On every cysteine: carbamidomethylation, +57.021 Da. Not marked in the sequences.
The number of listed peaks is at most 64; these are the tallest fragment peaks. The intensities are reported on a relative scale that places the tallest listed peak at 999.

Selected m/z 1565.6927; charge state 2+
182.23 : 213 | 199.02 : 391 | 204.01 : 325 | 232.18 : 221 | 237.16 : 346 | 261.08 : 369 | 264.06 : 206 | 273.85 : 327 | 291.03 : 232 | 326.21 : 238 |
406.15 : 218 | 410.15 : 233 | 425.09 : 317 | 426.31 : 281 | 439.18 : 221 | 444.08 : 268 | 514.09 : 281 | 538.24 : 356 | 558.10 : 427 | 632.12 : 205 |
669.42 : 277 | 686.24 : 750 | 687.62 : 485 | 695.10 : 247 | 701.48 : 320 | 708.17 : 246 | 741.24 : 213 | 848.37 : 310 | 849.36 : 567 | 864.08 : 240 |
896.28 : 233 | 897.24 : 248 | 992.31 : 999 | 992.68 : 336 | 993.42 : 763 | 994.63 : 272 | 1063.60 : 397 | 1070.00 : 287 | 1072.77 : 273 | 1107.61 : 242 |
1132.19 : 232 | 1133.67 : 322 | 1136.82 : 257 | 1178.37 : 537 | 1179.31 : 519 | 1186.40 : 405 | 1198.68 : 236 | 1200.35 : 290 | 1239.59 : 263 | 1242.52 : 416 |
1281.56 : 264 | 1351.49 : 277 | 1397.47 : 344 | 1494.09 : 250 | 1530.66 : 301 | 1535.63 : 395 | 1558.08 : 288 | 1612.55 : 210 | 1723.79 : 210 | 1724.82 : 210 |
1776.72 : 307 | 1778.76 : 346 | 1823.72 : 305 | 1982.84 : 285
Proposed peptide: NGQPESEDKYGTTTSQ[Deamidated]LDADGSYFLYSR [50%]; N[Deamidated]GQPESEDKYGTTTSQLDADGSYFLYSR [30%]
Precursor neutral mass: 3129.371 Da
Ion assignments (best match):
y3+ 425.09
y4+ 538.24
y6+ 848.37
y8+ 992.31
b20++ 1070.00
y9+ 1107.61
y10+ 1178.37
y13+ 1535.63
y15+ 1723.79
y15+ 13C 1724.82
y18+ 1982.84

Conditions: Proteolysis: trypsin. Fragmentation: HCD. MS2 resolution: low (0.5 m/z tolerance).